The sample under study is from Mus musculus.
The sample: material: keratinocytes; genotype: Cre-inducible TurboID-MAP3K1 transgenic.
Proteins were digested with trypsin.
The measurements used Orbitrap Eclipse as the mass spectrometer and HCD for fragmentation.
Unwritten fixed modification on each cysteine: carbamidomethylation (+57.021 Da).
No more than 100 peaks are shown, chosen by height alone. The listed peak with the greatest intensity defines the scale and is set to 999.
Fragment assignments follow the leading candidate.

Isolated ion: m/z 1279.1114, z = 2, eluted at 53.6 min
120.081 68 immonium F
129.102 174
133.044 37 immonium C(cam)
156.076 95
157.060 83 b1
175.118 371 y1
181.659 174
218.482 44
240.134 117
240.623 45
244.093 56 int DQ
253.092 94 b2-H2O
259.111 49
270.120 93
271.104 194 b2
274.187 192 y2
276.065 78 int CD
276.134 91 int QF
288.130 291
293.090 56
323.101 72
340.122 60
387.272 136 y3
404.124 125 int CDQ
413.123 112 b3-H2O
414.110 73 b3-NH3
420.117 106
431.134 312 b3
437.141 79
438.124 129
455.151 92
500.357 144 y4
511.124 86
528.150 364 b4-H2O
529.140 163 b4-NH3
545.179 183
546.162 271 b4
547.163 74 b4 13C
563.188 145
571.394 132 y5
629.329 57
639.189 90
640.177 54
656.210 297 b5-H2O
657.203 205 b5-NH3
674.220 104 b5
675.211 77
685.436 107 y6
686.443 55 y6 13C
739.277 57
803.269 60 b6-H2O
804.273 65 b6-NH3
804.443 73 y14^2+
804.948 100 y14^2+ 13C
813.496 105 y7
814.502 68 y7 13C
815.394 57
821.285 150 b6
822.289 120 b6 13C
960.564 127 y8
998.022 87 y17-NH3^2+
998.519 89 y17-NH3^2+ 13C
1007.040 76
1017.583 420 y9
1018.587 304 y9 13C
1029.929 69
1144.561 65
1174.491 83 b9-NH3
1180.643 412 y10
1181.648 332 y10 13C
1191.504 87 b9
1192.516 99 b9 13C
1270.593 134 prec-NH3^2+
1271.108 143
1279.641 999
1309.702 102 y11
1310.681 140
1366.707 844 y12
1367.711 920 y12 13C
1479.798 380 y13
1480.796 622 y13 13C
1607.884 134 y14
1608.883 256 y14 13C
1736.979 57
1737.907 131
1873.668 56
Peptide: [Formyl]-QNCDQFEKLGEYGFQNALIVR [55%]
Observed mass: 2556.208 Da